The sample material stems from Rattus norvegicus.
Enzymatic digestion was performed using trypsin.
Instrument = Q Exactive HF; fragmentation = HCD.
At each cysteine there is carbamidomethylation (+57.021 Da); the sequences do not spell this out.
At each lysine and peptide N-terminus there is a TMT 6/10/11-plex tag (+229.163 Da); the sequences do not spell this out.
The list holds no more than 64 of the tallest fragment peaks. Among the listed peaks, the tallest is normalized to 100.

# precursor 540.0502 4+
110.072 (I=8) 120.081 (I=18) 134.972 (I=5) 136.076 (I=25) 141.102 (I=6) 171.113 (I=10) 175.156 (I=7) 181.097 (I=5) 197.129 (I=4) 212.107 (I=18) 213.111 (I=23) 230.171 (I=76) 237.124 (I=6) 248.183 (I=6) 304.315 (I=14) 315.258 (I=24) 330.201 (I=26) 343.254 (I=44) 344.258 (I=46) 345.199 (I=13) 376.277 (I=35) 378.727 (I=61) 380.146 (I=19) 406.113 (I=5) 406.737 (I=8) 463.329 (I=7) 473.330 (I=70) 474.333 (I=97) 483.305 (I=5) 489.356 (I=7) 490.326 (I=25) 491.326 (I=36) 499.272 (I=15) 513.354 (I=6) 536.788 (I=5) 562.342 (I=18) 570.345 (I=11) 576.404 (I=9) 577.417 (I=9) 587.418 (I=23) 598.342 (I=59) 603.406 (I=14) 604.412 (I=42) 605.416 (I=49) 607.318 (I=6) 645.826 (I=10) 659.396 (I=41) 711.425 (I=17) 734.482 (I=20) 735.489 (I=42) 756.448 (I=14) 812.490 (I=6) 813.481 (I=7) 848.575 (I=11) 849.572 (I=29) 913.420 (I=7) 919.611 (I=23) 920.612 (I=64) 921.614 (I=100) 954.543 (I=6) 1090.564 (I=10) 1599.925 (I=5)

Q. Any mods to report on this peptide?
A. No modifications to list.

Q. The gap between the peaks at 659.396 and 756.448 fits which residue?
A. Measured gap 97.052 versus residue mass 97.053: a match to proline (P).

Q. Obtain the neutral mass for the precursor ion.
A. A neutral mass of 2156.172 Da follows from (m/z − 1.00728) × 4.

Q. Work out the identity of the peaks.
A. y1 376.277, y3 562.342, y4 659.396, y4++ 330.201, y5 756.448, y5++ 378.727, y7 954.543, b1 345.199, b3 499.272, b4 598.342, b5 711.425, b8 1090.564, a4 570.345, int. TYD 380.146, Imm-Y 136.076, cleaved tag 230.171

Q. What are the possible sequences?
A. DPGVITYDLPTPPGEK
Reliability: good, 90%

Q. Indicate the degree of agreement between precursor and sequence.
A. The calculated m/z is 540.0515, so the error is -2.5 ppm.

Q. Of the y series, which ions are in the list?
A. y1, y3, y4, y5 and y7.